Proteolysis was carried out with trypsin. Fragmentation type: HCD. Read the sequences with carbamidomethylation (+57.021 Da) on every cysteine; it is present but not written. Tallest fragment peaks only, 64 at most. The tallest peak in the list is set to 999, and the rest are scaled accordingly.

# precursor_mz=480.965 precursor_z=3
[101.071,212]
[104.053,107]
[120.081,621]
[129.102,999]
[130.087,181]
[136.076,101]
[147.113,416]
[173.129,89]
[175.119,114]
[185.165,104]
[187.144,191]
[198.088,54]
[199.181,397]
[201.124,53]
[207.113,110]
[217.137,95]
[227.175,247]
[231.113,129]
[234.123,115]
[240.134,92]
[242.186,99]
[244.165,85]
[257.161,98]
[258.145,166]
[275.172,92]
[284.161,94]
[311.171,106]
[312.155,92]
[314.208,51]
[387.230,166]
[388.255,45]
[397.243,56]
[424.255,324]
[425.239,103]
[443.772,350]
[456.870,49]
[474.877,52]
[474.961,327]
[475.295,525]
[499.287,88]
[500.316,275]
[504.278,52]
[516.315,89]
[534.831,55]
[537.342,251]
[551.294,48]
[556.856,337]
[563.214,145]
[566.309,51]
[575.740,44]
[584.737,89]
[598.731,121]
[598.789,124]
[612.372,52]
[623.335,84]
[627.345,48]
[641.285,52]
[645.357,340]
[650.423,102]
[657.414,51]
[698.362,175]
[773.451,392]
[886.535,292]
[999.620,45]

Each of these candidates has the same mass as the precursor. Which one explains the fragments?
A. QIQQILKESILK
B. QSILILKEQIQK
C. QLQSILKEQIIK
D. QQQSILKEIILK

B fits best. How many b and y ions does each candidate match? 2 for A, 12 for B, 2 for C and 2 for D.

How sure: 99%
Fragment ions:
* 147.113 = y1
* 275.172 = y2
* 388.255 = y3
* 516.315 = y4
* 645.357 = y5
* 773.451 = y6
* 387.230 = y6++
* 886.535 = y7
* 443.772 = y7++
* 999.620 = y8
* 500.316 = y8++
* 556.856 = y9++
* 129.102 = y1-H2O
* 130.087 = y1-NH3
* 257.161 = y2-H2O
* 258.145 = y2-NH3
* 499.287 = y4-NH3
* 627.345 = y5-H2O
* 198.088 = b2-H2O
* 311.171 = b3-H2O
* 312.155 = b3-NH3
* 424.255 = b4-H2O
* 425.239 = b4-NH3
* 537.342 = b5-H2O
* 650.423 = b6-H2O
* 101.071 = a1
* 474.961 = precursor-H2O+++
* 173.129 = internal SI-CO
* 199.181 = internal IL-CO
* 201.124 = internal SI
* 227.175 = internal IL
* 242.186 = internal LK
* 314.208 = internal SIL
* 475.295 = precursor-H2O+++ M+1